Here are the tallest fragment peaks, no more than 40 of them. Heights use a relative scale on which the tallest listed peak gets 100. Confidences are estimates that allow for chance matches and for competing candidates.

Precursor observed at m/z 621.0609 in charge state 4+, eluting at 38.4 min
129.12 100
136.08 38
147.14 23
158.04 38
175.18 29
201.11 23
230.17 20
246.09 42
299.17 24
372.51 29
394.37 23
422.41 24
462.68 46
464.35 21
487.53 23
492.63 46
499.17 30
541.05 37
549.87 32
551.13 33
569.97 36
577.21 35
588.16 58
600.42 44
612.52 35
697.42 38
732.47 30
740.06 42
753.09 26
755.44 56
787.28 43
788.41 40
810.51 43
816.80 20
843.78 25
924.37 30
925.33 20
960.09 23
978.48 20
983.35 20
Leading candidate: AGEKIPM(+15.99)TQEEITLHGHAFEAR [fairly confident, 95%]
Modified residues: oxidation on M7
Formula: C107H169N31O35S
Calculated monoisotopic mass: 2480.2118 Da
Explained intensity: 40%
Neutral mass: 2480.214 Da
Specificity: one end was not made by the enzyme
Residues the ladder does not order: A1-G2, E3-I5, T8-Q9, E11-I12, T13-L14, G16-E20
What each peak is:
129.12,b2+
175.18,y1+
246.09,y2+
299.17,b6++
372.51,b7++
394.37,y7++
462.68,y8++
499.17,b5+
551.13,b10++
569.97,y10++
755.44,y13++
787.28,y7+
924.37,y8+
925.33,y8+ 13C

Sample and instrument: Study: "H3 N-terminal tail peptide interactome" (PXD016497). Sample from Xenopus laevis. Sample details: material: egg extract; extract: biotinylated H3.3 N-terminal tail peptide pull-down, streptavidin beads. Enzyme used for proteolysis: trypsin. Acquisition details: instrument Orbitrap Fusion, fragmentation HCD. MS2 resolution: low (0.5 m/z tolerance).